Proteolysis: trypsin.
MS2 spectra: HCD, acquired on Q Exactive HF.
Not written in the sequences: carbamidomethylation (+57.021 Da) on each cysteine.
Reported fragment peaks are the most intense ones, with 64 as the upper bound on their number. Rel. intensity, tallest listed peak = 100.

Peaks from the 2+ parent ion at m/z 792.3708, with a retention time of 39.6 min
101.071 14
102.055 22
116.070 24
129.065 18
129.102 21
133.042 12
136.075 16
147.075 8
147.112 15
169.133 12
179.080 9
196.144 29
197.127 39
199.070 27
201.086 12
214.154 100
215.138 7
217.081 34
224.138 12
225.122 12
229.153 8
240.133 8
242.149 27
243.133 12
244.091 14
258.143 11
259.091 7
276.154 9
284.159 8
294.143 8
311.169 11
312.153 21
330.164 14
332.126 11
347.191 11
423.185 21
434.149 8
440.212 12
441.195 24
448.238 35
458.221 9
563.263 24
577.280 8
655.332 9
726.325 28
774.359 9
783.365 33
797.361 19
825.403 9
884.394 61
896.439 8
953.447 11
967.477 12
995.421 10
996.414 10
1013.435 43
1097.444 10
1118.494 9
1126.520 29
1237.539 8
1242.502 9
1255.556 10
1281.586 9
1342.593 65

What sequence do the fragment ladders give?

Precursor at m/z 792.3708 and 2+, hence neutral mass 1582.727 Da.

y series, reading in from the C-terminus, initial value water plus a proton (19.018):
y1 147.112: +128.094 = K
y2 276.154: +129.042 = E
y3 347.191: +71.037 = A
y4 448.238: +101.047 = T
y5 563.263: +115.025 = D
y6 726.325: +163.062 = Y
y7 797.361: +71.036 = A
y8 884.394: +87.033 = S
y9 1013.435: +129.041 = E
y10 1126.520: +113.085 = L/I
y11 1255.556: +129.036 = E
y12 1342.593: +87.037 = S
Final y -> MH+: 241.14 = a gap that fits L/I + Q (order open)

Take a proton (1.007) as the start and read the b series from the N-terminus:
b2 242.149: +241.142 = a gap that fits L/I + Q (order open)
b4 458.221: +216.072 = a gap that fits D + T, or E + S (order open)

From these steps alone: <gap 241.142>SELESAYDTAEK. Read L as L or I.

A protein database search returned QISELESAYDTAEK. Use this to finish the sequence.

The gap of 241.142 is QI, calculated 241.143.
Its calculated mass is 1582.736 Da, and the precursor gives 1582.727.

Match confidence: very high, 99%
Peak annotations:
- 101.071: a1
- 102.055: immonium E
- 129.102: y1-H2O
- 136.075: immonium Y
- 147.112: y1
- 199.070: internal SE-H2O
- 201.086: internal AE
- 214.154: a2
- 215.138: internal EL-CO
- 217.081: internal SE
- 224.138: b2-H2O
- 225.122: b2-NH3
- 242.149: b2
- 243.133: internal EL
- 258.143: y2-H2O
- 276.154: y2
- 311.169: b3-H2O
- 312.153: b3-NH3
- 330.164: y3-NH3
- 347.191: y3
- 440.212: b4-H2O
- 441.195: b4-NH3
- 448.238: y4
- 458.221: b4
- 563.263: y5
- 726.325: y6
- 783.365: prec-H2O 2+
- 797.361: y7
- 884.394: y8
- 995.421: y9-H2O
- 996.414: y9-NH3
- 1013.435: y9
- 1118.494: b10-H2O
- 1126.520: y10
- 1255.556: y11
- 1342.593: y12